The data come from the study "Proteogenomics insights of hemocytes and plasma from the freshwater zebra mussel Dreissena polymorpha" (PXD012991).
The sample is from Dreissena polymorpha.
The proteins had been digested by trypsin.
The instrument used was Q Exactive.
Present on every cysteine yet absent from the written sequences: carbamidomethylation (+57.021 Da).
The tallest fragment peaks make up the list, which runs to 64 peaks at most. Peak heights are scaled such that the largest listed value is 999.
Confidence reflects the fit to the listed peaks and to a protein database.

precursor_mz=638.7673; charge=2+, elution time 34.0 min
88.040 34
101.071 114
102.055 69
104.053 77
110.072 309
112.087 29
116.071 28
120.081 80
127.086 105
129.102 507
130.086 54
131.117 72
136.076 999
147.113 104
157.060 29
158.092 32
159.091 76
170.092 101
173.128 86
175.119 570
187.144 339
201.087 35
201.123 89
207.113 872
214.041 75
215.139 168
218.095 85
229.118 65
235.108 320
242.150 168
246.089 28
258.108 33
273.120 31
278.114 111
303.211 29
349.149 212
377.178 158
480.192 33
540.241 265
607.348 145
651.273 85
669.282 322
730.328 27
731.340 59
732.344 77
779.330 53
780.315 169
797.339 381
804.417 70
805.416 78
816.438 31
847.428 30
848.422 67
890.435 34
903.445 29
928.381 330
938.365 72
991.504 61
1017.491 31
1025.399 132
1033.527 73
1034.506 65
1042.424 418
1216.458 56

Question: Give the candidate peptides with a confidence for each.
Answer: AYNMQEYSDR
Certainty: 0.99

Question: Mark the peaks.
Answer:
m/z 175.119: y1
m/z 377.178: y3
m/z 540.241: y4
m/z 669.282: y5
m/z 797.339: y6
m/z 928.381: y7
m/z 1042.424: y8
m/z 235.108: b2
m/z 349.149: b3
m/z 480.192: b4
m/z 158.092: y1-NH3
m/z 273.120: y2-NH3
m/z 651.273: y5-H2O
m/z 779.330: y6-H2O
m/z 780.315: y6-NH3
m/z 1025.399: y8-NH3
m/z 207.113: a2
m/z 218.095: int(NM-CO)
m/z 246.089: int(NM)
m/z 258.108: int(QE)
m/z 278.114: int(YN)
m/z 88.040: immonium D
m/z 101.071: immonium Q
m/z 102.055: immonium E
m/z 104.053: immonium M
m/z 112.087: immonium R-NH3
m/z 136.076: immonium Y

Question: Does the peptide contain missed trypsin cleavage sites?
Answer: No missed cleavages.

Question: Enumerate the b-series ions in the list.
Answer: b2, b3 and b4.